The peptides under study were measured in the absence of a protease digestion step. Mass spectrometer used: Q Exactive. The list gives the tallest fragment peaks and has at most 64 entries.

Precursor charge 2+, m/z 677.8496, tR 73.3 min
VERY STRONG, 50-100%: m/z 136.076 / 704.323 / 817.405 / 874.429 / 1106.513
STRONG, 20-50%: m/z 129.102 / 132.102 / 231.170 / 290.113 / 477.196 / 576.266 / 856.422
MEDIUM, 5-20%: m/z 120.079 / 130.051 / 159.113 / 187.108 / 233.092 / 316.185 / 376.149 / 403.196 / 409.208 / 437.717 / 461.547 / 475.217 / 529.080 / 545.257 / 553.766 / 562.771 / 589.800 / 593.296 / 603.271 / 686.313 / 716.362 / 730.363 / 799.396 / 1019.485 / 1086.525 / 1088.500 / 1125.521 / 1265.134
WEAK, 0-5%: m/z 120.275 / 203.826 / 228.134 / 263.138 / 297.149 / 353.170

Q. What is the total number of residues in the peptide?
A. Its length is 12 residues.

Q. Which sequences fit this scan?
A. TPYDVQLGYSVL (0.99)

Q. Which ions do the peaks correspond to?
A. 132.102 [y1], 136.076 [imm Y], 159.113 [internal-SV-CO], 187.108 [internal-SV], 228.134 [internal-VQ], 231.170 [y2], 376.149 [internal-PYD], 475.217 [internal-PYDV], 477.196 [b4], 576.266 [b5], 603.271 [internal-PYDVQ], 686.313 [b6-H2O], 704.323 [b6], 716.362 [internal-PYDVQL], 799.396 [b7-H2O], 817.405 [b7], 856.422 [b8-H2O], 874.429 [b8], 1019.485 [b9-H2O], 1106.513 [b10-H2O]

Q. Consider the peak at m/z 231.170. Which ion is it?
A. You are looking at y2 at m/z 231.170, which corresponds to the last 2 residues (VL), charge 1+.

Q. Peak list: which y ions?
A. y1 and y2.

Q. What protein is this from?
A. Midasin (MDN1, Q9NU22), residues 2014 to 2025.